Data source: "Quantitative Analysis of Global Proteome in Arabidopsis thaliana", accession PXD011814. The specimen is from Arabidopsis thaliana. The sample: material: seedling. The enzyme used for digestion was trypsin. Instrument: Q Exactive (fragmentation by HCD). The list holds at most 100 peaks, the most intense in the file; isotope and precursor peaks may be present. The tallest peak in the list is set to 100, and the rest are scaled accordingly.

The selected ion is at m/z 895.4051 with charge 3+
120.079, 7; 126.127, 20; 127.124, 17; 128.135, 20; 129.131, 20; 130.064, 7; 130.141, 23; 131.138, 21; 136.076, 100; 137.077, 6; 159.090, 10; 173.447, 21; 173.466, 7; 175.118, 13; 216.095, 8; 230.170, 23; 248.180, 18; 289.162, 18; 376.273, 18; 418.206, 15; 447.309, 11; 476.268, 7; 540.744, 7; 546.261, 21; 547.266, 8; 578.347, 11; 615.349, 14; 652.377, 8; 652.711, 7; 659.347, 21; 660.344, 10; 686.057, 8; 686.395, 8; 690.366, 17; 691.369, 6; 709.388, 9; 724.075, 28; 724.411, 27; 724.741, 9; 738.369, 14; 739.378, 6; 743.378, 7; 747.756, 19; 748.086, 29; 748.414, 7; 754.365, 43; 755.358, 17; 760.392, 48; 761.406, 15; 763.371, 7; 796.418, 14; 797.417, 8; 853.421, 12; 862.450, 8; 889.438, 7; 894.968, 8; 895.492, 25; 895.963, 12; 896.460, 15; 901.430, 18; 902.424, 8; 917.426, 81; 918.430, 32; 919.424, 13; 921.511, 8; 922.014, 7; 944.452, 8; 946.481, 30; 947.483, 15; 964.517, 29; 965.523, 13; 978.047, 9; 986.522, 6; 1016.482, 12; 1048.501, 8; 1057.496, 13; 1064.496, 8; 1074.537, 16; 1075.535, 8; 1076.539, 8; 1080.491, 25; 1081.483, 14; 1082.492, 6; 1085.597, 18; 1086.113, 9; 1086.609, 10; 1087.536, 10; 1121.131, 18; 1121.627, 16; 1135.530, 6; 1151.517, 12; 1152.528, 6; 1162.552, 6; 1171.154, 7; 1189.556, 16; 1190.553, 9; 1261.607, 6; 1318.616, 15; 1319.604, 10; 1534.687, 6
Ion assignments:
| m/z | ion |
|---|---|
| 175.12 | y(1) |
| 289.16 | y(2) |
| 418.21 | y(3) |
| 546.26 | y(4) |
| 659.35 | y(5) |
| 760.39 | y(6) |
| 946.48 | y(7) |
| 1074.54 | y(8) |
| 1189.56 | y(9) |
| 1318.62 | y(10) |
| 476.27 | b(2) |
| 754.37 | b(4) |
| 917.43 | b(5) |
| 1080.49 | b(6) |
| 1151.52 | b(7) |
| 743.38 | y(6)-17 |
| 1057.50 | y(8)-17 |
| 690.37 | b(4)-64 |
| 216.10 | int(ASG) |
| 136.08 | imm. Y |
| 159.09 | imm. W |
| 230.17 | cleaved tag |
| 126.13 | tag reporter |
| 127.12 | tag reporter |
| 128.14 | tag reporter |
| 129.13 | tag reporter |
| 130.14 | tag reporter |
| 131.14 | tag reporter |
| 137.08 | imm. Y 13C |
| 547.27 | y(4) 13C |
| 691.37 | b(4)-64 13C |
| 918.43 | b(5) 13C |
| 947.48 | y(7) 13C |
| 1075.54 | y(8) 13C |
| 1076.54 | y(8) 13C2 |
| 1152.53 | b(7) 13C |
| 1190.55 | y(9) 13C |
Leading candidate: [TMT6plex]-M[Oxidation]VYDYYASGAEDQWTLQENR, 99%
Modified residues: a TMT 6/10/11-plex tag on the N-terminus and oxidation on M1
Monoisotopic mass: 2683.2063 Da
Precursor mass error: -4.8 ppm
Backbone bonds with an ion: 15 of 19
Observed mass: 2683.193 Da
Order not shown by the fragments: M1-V2, Y3-D4, S8-A10